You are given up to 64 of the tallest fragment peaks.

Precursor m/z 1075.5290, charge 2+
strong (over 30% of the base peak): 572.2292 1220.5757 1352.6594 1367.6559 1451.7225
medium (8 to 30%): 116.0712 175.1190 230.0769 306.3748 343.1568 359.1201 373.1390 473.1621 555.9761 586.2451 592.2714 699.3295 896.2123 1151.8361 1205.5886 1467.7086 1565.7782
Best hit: none found

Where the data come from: The sample was obtained from Bacillus subtilis subsp. subtilis str. 168. Conditions of this sample: strain: 168. The digest was prepared with trypsin. The spectra were recorded on Q Exactive.